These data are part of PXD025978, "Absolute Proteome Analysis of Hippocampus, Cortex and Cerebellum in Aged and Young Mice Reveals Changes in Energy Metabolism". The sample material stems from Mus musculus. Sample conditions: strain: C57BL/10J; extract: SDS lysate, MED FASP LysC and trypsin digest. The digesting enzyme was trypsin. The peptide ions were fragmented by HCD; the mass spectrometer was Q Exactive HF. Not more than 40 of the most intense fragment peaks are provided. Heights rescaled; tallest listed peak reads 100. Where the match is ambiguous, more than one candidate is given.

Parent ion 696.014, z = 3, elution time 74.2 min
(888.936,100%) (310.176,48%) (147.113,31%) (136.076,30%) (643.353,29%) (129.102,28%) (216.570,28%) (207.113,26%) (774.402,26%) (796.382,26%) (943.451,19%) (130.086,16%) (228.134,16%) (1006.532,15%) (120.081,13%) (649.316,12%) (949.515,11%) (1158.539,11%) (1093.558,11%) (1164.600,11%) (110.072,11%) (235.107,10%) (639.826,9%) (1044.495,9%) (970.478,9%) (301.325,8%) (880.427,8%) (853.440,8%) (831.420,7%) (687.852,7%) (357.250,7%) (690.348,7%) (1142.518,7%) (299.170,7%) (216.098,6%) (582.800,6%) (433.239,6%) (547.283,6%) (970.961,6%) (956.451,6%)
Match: STVTRLGRWIDFDNDYK
Estimated probability: 90%
Mods: none
Monoisotopic mass: 2085.0280 Da
Intensity explained: 51%
Precursor neutral mass: 2085.020 Da
Residues the ladder does not order: S1-D11, F12-D13
Ions assigned:
imm(F) 120.081
y1-H2O 129.102
y1-NH3 130.086
imm(Y) 136.076
y1 147.113
y2 310.176
b11^2 643.353
b13^2 774.402
b14^2 831.420
b15-NH3^2 880.427
b15^2 888.936